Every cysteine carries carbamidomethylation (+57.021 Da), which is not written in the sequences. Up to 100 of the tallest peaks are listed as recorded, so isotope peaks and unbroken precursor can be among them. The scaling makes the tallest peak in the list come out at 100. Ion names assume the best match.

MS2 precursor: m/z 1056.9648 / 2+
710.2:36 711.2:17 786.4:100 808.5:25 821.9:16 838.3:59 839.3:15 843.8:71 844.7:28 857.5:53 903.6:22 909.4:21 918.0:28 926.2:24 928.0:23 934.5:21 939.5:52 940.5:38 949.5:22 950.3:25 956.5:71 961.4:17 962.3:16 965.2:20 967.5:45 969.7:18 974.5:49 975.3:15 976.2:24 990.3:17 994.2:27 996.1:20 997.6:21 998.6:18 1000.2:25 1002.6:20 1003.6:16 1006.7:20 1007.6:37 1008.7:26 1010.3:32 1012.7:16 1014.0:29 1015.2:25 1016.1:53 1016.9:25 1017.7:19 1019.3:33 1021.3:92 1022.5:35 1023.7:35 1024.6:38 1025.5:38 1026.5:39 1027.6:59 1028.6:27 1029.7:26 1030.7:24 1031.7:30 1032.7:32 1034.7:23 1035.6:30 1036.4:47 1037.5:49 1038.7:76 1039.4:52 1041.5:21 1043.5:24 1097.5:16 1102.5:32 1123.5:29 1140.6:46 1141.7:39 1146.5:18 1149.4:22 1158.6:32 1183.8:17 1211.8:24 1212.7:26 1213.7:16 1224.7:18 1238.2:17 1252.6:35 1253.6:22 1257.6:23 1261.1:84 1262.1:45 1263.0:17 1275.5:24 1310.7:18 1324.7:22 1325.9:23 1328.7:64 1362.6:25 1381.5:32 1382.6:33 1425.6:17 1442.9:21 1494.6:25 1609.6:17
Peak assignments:
ion	m/z
y6	710.2
y6 iso1	711.2
y8	838.3
y8 iso1	839.3
y9	967.5
b8	990.3
y11	1123.5
b10	1146.5
y12	1252.6
y12 iso1	1253.6
b11-H2O	1257.6
b11	1275.5
y13	1381.5
y13 iso1	1382.6
y14	1494.6
y15	1609.6
Candidates:
* FNLEDIEEGVEGAGFDDEK | confident, 99%
Modified residues: none; Matched intensity: 14%; Bond coverage: 8 of 18; Cleavage: one end was not made by the enzyme

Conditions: enzyme=trypsin. The fragmentation method was CID. Fragments were measured at unit resolution, so match them within 0.5 m/z.